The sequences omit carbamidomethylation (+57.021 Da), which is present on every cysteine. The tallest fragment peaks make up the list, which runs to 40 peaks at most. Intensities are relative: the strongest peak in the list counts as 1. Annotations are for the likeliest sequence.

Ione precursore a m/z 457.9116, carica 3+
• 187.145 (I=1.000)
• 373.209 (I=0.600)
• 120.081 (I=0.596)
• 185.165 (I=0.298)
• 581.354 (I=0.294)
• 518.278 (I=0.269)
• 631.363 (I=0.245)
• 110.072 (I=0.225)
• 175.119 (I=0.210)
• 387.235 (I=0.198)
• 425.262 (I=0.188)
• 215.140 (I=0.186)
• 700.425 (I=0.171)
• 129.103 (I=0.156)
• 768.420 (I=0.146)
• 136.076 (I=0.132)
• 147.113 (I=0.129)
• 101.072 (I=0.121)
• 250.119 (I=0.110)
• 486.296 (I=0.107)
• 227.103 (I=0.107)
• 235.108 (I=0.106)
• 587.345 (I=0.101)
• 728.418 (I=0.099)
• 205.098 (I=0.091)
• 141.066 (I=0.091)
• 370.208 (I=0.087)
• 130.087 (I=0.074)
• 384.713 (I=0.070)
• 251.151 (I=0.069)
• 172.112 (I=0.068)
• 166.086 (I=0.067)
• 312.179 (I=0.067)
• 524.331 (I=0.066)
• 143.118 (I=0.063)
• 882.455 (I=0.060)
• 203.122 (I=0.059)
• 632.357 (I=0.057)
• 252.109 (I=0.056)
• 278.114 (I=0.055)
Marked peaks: 110.072 (immonium H); 136.076 (immonium Y); 185.165 (a2); 370.208 (y3-NH3); 384.713 (y6(2+)); 387.235 (y3); 518.278 (y4); 631.363 (y5); 768.420 (y6); 882.455 (y7)
Assignment: VINYNHLMPTR[Methyl] 0.45
Observed mass: 1370.713 Da

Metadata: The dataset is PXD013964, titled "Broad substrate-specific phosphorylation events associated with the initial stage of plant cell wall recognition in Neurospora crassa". organism=Neurospora crassa. Experimental condition: strain: FGSC 2489; genotype: wild type; medium: Vogel's salts, pre-grown on 2% sucrose; treatment: cellobiose; dose: 0.5%; time: 2 minute. The protease here was trypsin. The mass spectrometer was Q Exactive.